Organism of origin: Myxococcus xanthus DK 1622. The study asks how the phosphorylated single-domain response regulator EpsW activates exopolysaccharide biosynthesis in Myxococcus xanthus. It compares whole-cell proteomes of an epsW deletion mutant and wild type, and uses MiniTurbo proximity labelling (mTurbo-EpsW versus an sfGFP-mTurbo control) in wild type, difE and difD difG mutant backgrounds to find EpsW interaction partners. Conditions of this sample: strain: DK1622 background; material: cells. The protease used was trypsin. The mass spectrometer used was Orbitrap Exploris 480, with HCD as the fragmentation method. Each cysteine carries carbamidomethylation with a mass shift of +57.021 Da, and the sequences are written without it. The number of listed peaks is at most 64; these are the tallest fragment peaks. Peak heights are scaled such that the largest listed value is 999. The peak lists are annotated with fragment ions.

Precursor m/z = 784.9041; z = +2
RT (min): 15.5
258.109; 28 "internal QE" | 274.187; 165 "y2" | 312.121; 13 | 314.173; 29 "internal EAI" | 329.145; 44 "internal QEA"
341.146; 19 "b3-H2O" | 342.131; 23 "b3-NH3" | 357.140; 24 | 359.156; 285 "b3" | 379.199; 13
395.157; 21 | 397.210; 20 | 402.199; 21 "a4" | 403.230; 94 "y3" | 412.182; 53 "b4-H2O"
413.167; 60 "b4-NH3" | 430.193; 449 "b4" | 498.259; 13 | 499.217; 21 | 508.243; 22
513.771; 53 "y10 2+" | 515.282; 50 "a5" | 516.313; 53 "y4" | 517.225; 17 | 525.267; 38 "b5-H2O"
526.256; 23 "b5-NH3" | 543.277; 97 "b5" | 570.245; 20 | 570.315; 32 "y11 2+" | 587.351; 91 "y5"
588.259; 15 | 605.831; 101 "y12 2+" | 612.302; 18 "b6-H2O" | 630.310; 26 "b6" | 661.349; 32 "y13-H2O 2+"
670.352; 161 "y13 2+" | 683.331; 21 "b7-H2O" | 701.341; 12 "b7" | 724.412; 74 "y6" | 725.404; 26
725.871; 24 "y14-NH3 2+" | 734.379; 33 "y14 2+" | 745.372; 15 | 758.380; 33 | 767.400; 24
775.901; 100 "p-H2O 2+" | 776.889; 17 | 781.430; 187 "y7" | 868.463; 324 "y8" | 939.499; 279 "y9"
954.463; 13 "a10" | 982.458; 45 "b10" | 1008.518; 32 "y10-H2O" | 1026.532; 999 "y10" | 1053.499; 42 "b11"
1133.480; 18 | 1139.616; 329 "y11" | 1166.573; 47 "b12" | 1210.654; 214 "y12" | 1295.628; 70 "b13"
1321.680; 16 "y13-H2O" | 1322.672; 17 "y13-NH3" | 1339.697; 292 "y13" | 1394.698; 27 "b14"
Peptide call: TQEAISASGHAIEVR (prob. 99%)
Elemental formula: C65H109N21O24
Calculated mass: 1567.7954 Da
Precursor mass error: -1.1 ppm
Backbone bonds with an ion: 14 of 14
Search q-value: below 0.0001
Protein match: Acetyl-CoA carboxylase, biotin carboxylase (accC, Q1DG58)
Position in protein: 326-340
Taxon: Myxococcus xanthus
Measured neutral mass: 1567.794 Da